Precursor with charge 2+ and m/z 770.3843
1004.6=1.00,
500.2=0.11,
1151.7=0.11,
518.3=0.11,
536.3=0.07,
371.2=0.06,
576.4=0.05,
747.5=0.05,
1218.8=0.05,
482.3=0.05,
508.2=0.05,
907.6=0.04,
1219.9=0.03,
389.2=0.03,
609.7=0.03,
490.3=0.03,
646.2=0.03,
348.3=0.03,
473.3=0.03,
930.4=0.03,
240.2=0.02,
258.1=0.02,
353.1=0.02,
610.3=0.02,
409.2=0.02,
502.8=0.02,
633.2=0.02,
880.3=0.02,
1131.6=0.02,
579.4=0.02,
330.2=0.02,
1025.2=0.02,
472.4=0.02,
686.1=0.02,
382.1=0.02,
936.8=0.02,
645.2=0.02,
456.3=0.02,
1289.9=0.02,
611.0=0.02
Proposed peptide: STSLFPC[Carbamidomethyl]PAGLFSR (0.90)
Formula: C69H106N18O20S
Share of listed intensity explained: 71%
Bonds covered: 6 of 13
Neutral mass: 1538.754 Da
Order not shown by the fragments: S1-L4, P8-A9, G10-L11, F12-R14
Ions assigned: 409.2 [y3 +FSR], 579.4 [y5 +GL], 747.5 [y7 +PA], 907.6 [y8 +C[Carbamidomethyl]], 1004.6 [y9 +P], 502.8 [y9(2+)], 1151.7 [y10 +F], 576.4 [y10(2+)], 389.2 [b4], 536.3 [b5 +F], 1131.6 [b11], 258.1 [b3-H2O], 371.2 [b4-H2O], 518.3 [b5-H2O], 508.2 [a5]

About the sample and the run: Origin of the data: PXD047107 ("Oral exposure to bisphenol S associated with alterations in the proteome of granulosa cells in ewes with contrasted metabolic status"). Organism of origin: Ovis aries. Granulosa cells lysed in SDS buffer; 50 µg protein run on SDS-PAGE, cut into 4 strips, in-gel reduced, alkylated, trypsin digested, C18 cleaned; nanoLC (C18, 90 min gradient) on LTQ Orbitrap Velos Pro, positive DDA top-20 CID. Recorded for this sample: strain: Ile-de-France; material: granulosa cells from preovulatory follicles; fraction: gel band 1. The protease used was trypsin. Tandem mass spectra were obtained on LTQ Orbitrap Velos. Fragment tolerance: 0.5 m/z.